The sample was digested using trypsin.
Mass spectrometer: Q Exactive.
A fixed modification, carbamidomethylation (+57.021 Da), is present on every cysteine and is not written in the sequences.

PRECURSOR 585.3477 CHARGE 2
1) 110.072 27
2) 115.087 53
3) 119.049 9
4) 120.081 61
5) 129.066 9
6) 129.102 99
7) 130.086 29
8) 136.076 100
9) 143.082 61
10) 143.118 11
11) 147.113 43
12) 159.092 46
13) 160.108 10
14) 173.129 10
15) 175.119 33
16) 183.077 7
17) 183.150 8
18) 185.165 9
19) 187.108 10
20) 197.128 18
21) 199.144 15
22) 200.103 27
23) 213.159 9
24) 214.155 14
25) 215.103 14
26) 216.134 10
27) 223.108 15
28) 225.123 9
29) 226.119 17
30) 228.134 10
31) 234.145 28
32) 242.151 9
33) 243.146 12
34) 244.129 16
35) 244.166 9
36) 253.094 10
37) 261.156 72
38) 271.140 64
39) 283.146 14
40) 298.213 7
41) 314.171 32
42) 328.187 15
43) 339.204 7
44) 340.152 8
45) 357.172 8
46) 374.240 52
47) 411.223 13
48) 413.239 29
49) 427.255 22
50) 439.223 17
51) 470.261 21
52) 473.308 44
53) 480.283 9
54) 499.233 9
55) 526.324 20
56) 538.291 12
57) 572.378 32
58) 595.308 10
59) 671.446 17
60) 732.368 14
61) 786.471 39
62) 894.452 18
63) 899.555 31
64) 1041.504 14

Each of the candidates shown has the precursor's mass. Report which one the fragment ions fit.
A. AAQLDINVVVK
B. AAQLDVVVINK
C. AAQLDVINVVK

Which one? B, AAQLDVVVINK.

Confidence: very high
Marked peaks: 129.10: y1-H2O, 261.16: y2, 271.14: b3, 143.08: b2, 115.09: a2, 374.24: y3, 473.31: y4, 147.11: y1, 786.47: y7, 572.38: y5, 314.17: internal-DVV, 899.56: y8, 130.09: y1-NH3, 413.24: internal-DVVV, 427.26: internal-LDVV, 671.45: y6, 244.13: y2-NH3, 328.19: internal-LDV, 243.15: a3, 298.21: internal-VVV